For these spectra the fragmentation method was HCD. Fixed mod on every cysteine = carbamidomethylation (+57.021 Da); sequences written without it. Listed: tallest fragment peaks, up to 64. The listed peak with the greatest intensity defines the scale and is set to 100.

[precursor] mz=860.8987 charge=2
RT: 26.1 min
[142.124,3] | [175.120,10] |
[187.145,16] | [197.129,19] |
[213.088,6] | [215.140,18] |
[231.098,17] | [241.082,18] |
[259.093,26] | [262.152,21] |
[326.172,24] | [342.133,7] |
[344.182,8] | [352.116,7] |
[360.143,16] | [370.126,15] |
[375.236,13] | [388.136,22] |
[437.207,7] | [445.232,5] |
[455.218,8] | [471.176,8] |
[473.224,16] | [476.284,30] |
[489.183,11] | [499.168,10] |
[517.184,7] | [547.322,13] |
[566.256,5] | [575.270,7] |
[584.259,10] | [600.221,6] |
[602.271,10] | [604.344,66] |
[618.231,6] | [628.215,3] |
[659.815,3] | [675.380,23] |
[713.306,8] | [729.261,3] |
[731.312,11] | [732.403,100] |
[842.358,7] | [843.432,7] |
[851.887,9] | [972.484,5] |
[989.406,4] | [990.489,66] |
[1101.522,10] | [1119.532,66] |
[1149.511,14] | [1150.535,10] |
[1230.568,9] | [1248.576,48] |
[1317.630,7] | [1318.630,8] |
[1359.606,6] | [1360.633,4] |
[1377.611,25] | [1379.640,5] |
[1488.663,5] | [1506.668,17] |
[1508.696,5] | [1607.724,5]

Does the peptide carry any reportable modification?
No.

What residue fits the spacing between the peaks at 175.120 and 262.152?
The gap equals 87.032 and corresponds to serine (S), which has a residue mass of 87.032.

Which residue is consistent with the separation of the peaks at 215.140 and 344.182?
That is a gap of 129.042, so it matches glutamate (E) (residue mass 129.043).

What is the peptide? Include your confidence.
1. LTEEEEEEGAGATLSR	0.99

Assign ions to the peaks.
y1	175.120
a2	187.145
b2-H2O	197.129
int(TE-H2O)	213.088
b2	215.140
int(TE)	231.098
int(EE-H2O)	241.082
int(EE)	259.093
y2	262.152
b3-H2O	326.172
int(TEE-H2O)	342.133
b3	344.182
int(TEE)	360.143
int(EEE-H2O)	370.126
y3	375.236
int(EEE)	388.136
a4	445.232
b4-H2O	455.218
b4	473.224
y4	476.284
int(TEEE)	489.183
y5	547.322
b5-H2O	584.259
b5	602.271
y6	604.344
y7	675.380
b6-H2O	713.306
b6	731.312
y8	732.403
y9-H2O	843.432
y10-H2O	972.484
b8	989.406
y10	990.489
y11-H2O	1101.522
y11	1119.532
y12-H2O	1230.568
y12	1248.576
y13-H2O	1359.606
y13	1377.611
y14-H2O	1488.663
y14	1506.668

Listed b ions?
b2, b3, b4, b5, b6 and b8.